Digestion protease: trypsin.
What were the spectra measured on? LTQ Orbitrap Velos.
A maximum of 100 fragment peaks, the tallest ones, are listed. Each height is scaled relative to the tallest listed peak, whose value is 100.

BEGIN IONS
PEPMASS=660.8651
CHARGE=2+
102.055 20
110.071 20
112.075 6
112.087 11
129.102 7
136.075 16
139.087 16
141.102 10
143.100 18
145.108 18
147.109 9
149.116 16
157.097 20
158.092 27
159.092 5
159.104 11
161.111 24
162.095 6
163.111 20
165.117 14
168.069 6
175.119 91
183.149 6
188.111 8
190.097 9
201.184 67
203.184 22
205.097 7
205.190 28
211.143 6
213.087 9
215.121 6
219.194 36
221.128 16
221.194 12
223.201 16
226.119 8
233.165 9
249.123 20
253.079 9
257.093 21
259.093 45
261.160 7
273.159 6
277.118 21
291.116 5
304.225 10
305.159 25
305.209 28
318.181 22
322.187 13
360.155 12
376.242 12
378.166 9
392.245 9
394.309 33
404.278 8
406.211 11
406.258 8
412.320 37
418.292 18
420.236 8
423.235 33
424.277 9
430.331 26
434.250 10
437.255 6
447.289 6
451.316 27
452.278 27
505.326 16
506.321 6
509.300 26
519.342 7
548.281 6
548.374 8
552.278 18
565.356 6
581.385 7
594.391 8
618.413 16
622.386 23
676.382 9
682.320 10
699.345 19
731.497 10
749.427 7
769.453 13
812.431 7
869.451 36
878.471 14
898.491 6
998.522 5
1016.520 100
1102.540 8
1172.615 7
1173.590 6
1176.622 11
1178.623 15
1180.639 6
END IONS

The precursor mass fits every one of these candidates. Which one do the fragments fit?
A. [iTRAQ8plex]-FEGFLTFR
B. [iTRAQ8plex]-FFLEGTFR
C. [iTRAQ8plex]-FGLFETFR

Final answer: C, [iTRAQ8plex]-FGLFETFR. b and y ions matched to peaks: 6 for A, 7 for B and 12 for C.

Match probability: 0.99
Explained peaks: 175.119 (y1), 322.187 (y2), 423.235 (y3), 552.278 (y4), 699.345 (y5), 812.431 (y6), 869.451 (y7), 452.278 (b1), 509.300 (b2), 622.386 (b3), 769.453 (b4), 898.491 (b5), 158.092 (y1-NH3), 305.159 (y2-NH3), 406.211 (y3-NH3), 682.320 (y5-NH3), 594.391 (a3), 318.181 (int(GLF)), 360.155 (int(FET-H2O)), 378.166 (int(FET)), 102.055 (immonium E), 112.087 (immonium R-NH3)